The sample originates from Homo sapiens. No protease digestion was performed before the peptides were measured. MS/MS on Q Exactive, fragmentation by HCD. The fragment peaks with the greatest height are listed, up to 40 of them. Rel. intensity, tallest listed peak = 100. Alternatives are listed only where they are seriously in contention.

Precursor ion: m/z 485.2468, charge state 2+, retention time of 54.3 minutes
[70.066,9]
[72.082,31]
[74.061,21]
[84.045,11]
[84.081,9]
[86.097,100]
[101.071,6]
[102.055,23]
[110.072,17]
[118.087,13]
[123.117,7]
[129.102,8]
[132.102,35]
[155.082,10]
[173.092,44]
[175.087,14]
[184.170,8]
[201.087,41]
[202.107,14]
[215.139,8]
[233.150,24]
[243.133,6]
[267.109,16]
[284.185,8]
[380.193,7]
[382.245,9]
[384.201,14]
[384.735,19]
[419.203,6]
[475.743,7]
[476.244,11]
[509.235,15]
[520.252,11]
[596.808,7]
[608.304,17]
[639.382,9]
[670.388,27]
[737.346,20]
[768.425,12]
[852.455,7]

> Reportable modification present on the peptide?
Negative.

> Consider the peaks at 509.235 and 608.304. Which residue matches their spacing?
Observed 99.069, residue mass 99.068, matched to valine (V).

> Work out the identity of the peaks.
  72.082 imm. V
  74.061 imm. T
  84.045 imm. E-H2O
  86.097 imm. L/I
  102.055 imm. E
  110.072 imm. H
  132.102 y1
  215.139 y2-H2O
  233.150 y2
  243.133 internal EI
  267.109 b2
  380.193 b3
  476.244 p-H2O(2+)
  509.235 b4
  608.304 b5
  737.346 b6

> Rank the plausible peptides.
HEIEVETI (very strong, 99%)

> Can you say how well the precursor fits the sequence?
Calculation gives m/z 485.2480, hence an error of -2.5 ppm.

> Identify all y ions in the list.
y1 and y2.

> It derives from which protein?
Transcriptional repressor protein YY1 (YY1, P25490), residues 24 to 31.

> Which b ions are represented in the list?
b2, b3, b4, b5 and b6.